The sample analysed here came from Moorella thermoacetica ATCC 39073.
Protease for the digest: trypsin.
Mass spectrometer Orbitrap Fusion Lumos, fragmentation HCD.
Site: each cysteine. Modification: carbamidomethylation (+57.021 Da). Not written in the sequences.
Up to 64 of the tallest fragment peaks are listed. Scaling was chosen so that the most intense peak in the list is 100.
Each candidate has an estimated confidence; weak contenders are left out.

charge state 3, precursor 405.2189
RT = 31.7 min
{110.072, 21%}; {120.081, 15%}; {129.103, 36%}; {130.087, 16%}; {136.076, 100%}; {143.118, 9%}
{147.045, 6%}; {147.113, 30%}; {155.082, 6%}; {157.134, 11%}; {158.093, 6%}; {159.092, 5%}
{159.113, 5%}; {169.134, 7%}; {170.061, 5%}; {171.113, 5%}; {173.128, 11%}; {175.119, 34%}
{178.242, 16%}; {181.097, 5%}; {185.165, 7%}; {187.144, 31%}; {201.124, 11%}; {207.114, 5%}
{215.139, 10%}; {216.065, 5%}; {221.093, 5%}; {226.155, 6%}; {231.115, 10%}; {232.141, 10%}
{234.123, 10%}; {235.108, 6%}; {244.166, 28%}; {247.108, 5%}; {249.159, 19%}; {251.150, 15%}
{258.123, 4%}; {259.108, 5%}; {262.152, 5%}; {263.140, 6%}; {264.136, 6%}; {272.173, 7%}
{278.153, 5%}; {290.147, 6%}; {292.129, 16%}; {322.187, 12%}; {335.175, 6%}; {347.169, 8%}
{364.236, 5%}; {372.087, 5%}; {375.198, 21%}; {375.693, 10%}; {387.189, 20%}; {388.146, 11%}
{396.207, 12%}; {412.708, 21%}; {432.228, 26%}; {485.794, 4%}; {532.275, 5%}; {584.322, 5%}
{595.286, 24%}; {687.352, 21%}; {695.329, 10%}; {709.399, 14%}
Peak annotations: 110.072 [imm(H)]; 129.103 [y1-H2O+]; 130.087 [y1-NH3+]; 136.076 [imm(Y)]; 147.113 [y1+]; 249.159 [a2+]; 278.153 [y2+]; 335.175 [y3+]; 364.236 [int(ILH)]; 412.708 [y8++]; 432.228 [y4+]; 584.322 [b5+]; 687.352 [y7+]
Candidate peptides:
1. YILHGPTPGMK, probability 99%
Calculated mass: 1212.6325 Da; Matched intensity: 37%; Precursor neutral mass: 1212.635 Da; Order taken from the database: Y1-L3, P6-T7